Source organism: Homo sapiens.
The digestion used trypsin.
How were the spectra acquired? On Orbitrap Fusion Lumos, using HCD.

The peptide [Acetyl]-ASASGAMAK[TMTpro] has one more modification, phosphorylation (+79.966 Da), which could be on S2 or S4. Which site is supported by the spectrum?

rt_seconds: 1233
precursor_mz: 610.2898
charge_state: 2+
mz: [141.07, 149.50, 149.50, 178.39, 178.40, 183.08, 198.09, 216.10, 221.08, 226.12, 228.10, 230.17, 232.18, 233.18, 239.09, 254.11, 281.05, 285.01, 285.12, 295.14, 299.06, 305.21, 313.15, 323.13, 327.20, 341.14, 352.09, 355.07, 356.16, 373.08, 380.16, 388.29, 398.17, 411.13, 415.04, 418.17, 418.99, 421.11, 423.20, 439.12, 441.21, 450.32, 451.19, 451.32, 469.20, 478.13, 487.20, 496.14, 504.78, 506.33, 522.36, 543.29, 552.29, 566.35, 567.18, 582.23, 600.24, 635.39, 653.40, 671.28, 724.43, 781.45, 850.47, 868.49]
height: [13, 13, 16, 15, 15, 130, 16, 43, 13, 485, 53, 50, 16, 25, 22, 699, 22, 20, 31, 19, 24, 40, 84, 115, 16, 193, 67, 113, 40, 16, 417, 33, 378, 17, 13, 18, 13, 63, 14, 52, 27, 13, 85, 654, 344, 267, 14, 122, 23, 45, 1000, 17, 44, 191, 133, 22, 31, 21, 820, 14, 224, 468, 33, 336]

The modification is on S2: [Acetyl]-AS[Phospho]ASGAMAK[TMTpro]. b2+ at 281.05, b3+ at 352.09 and y6+ at 868.49 will fit S2 but will not fit S4.

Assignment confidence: 0.99
Peak identities:
b2-H3PO4+	183.08
ASG-H2O internal	198.09
ASG internal	216.10
b3-H3PO4+	254.11
b2+	281.05
intact tag	305.21
b4-H3PO4+	341.14
b3+	352.09
b5-H3PO4+	398.17
a4+	411.13
b4-H2O+	421.11
b4+	439.12
y1+	451.32
b6-H3PO4+	469.20
b5-H2O+	478.13
b5+	496.14
y8-H3PO4++	504.78
y2+	522.36
b6+	567.18
b7-H3PO4+	600.24
y3-H2O+	635.39
y3+	653.40
b8-H3PO4+	671.28
y4+	724.43
y5+	781.45
y6-H2O+	850.47
y6+	868.49